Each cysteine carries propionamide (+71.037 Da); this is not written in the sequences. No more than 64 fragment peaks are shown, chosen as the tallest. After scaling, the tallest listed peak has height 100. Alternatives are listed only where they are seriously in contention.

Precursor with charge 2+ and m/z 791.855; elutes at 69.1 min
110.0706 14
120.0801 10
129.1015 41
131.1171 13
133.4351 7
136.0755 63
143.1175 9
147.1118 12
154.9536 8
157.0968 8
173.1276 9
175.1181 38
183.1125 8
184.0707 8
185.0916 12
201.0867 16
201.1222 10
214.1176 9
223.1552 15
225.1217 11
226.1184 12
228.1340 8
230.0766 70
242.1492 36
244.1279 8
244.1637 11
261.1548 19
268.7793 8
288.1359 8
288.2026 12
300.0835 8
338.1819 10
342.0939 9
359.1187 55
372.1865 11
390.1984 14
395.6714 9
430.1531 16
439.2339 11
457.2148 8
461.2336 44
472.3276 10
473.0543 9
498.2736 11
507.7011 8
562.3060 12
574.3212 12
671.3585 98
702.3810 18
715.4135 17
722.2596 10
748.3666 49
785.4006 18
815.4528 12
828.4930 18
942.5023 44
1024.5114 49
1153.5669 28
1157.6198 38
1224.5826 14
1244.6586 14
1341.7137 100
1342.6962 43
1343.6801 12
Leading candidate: NDEAEYICIAENK (confidence 0.99)
Calculated mass: 1581.6981 Da; Explained intensity: 39%; Bonds covered: 11 of 12; Organism: Homo sapiens; Order taken from the database: N1-D2
Assigned peaks: y1-H2O = 129.10; immonium Y = 136.08; y1 = 147.11; b2 = 230.08; y2-NH3 = 244.13; y2 = 261.15; b3-NH3 = 342.09; b3 = 359.12; y3-H2O = 372.19; y3 = 390.20; b4 = 430.15; y4 = 461.23; y5 = 574.32; b6 = 722.26; y6 = 748.37; y8 = 1024.51; y9 = 1153.57; y10 = 1224.58

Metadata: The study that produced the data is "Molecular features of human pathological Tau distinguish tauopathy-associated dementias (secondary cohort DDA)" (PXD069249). Organism: Homo sapiens. The sample: material: brain tissue, Brodmann area 39; extract: sarkosyl-insoluble fraction; clinical group: progressive supranuclear palsy. The proteins underwent trypsin digestion. Measured on Q Exactive HF (HCD).